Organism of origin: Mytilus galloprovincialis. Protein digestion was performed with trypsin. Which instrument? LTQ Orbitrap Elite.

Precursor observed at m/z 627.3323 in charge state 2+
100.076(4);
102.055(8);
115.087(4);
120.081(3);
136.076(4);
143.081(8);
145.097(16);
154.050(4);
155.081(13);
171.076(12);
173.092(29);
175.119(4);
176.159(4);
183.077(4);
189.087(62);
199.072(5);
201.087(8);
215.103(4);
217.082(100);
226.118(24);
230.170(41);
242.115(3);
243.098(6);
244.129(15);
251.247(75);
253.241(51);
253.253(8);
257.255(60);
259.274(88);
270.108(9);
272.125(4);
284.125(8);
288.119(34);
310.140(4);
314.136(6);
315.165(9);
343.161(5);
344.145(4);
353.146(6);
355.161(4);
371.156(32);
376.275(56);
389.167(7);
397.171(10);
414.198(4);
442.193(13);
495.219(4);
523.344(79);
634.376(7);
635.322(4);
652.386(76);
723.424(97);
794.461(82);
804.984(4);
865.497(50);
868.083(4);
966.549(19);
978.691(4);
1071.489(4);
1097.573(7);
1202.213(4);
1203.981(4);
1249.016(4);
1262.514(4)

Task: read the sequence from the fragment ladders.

With m/z 627.3323 and charge 2+, the precursor has a neutral mass of 1252.650 Da.

Take water plus a proton (19.018) as the start and read the y series from the C-terminus:
y1 376.275: +357.257 = K(+229.16)
y2 523.344: +147.069 = F
y3 652.386: +129.042 = E
y4 723.424: +71.038 = A
y5 794.461: +71.037 = A
y6 865.497: +71.036 = A
y7 966.549: +101.052 = T
Beyond the last y ion, up to the whole peptide (MH+): 287.11 = possibly T + W (order not shown)

b ladder (N-terminus first), start = proton (1.007):
b2 217.082: +216.075 = possibly D + T, or E + S (order not shown)
b3 288.119: +71.037 = A
b4 389.167: +101.048 = T

Putting the steps together: (216.075 Da)ATAAAEFK(+229.16). This is not a full sequence.

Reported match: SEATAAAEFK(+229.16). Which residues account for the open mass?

216.075 = SE (calculated 216.075)
Calculated mass 1252.650 Da; observed 1252.650 Da.

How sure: firm
Annotation:
102.055  Imm-E
115.087  internal-AA-CO
120.081  Imm-F
143.081  internal-AA
145.097  internal-AT-CO
155.081  internal-AT-H2O
173.092  internal-AT
183.077  internal-EA-H2O
189.087  a2
199.072  b2-H2O
201.087  internal-EA
217.082  b2
226.118  internal-ATA-H2O
230.170  tag ion
244.129  internal-ATA
270.108  b3-H2O
272.125  internal-AAE
288.119  b3
315.165  internal-ATAA
343.161  internal-AAAE
371.156  b4-H2O
376.275  y1
389.167  b4
442.193  b5-H2O
523.344  y2
634.376  y3-H2O
652.386  y3
723.424  y4
794.461  y5
865.497  y6
966.549  y7